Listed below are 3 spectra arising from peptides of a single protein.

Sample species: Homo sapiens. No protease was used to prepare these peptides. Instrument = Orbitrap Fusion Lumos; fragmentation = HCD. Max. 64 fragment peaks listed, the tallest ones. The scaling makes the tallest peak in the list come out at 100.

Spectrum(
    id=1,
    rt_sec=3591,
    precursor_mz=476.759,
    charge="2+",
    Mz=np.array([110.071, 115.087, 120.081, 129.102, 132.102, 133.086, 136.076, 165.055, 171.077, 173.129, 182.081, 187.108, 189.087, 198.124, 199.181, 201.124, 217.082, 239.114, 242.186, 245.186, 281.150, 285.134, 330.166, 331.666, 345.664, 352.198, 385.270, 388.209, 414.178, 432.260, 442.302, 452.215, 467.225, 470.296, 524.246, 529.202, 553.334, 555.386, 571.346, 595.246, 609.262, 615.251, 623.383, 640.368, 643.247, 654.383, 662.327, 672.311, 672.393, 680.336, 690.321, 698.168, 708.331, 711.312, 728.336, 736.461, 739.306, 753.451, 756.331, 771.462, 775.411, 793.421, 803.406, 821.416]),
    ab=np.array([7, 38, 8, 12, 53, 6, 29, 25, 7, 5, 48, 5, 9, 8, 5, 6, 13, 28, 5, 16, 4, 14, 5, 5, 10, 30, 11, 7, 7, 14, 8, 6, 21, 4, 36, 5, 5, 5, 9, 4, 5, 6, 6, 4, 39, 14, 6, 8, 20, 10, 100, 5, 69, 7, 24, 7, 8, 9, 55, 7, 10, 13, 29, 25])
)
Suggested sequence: THIDGPSLL
Confidence: 99%
Peak identities: 690.321 b7-H2O+, 708.331 b7+, 132.102 y1+, 524.246 b5+, 352.198 b3+, 803.406 b8-H2O+, 239.114 b2+, 821.416 b8+, 467.225 b4+, 245.186 y2+, 793.421 a8+, 680.336 a7+, 345.664 b7-H2O++, 110.071 imm. H, 201.124 int SL, 173.129 int SL-CO

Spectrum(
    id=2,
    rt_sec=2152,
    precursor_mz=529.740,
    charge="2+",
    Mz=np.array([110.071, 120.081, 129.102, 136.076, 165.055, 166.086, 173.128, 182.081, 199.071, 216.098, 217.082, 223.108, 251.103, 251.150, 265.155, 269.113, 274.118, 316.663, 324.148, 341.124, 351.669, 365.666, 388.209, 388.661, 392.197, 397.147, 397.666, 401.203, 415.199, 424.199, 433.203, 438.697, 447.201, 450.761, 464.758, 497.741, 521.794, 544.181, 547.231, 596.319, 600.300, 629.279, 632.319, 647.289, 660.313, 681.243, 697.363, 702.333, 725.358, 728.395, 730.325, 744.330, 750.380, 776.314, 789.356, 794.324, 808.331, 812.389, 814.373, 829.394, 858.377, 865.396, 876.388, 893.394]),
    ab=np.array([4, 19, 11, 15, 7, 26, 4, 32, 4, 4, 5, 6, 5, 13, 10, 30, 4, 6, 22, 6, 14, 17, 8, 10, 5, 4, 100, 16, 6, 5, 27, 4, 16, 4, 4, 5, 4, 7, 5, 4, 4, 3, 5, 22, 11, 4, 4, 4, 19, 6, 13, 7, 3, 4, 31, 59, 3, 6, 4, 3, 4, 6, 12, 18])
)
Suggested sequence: LHHSGDM[Oxidation]VF
Confidence: 99%
Peak identities: 397.666 b7++, 794.324 b7+, 166.086 y1+, 647.289 b6+, 324.148 b6++, 120.081 imm. F, 893.394 b8+, 447.201 b8++, 251.150 b2+, 730.325 b7-CH4SO+, 265.155 y2+, 388.661 b7-H2O++, 388.209 b3+, 744.330 y7-CH4SO+, 865.396 a8+, 497.741 precursor-CH4SO++, 110.071 imm. H, 776.314 b7-H2O+, 397.147 int HSGD, 808.331 y7+, 629.279 b6-H2O+, 829.394 b8-CH4SO+

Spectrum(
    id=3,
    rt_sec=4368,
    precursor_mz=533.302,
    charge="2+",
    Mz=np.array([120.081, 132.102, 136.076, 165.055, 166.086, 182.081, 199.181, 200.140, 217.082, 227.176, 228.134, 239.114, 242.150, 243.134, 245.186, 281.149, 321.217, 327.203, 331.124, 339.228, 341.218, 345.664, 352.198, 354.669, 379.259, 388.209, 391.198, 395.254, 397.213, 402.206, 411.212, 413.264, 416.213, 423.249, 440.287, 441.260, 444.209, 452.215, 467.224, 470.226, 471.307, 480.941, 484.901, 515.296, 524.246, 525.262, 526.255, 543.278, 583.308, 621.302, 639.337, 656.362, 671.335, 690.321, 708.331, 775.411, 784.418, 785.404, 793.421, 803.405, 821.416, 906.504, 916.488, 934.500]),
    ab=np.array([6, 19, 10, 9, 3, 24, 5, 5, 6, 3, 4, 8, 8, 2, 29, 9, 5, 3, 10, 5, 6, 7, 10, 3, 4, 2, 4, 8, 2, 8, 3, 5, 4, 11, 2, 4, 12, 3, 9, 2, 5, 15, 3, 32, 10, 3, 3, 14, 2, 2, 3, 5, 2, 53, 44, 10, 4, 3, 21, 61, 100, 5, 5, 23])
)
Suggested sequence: THIDGPSLLI
Confidence: 99%
Peak identities: 821.416 b8+, 803.405 b8-H2O+, 690.321 b7-H2O+, 708.331 b7+, 245.186 y2+, 934.500 b9+, 793.421 a8+, 132.102 y1+, 352.198 b3+, 524.246 b5+, 467.224 b4+, 239.114 b2+, 402.206 b8-H2O++, 345.664 b7-H2O++, 916.488 b9-H2O+, 906.504 a9+, 354.669 b7++, 411.212 b8++, 227.176 y2-H2O+, 621.302 b6+

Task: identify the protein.
Coagulation factor VIII (F8, P00451).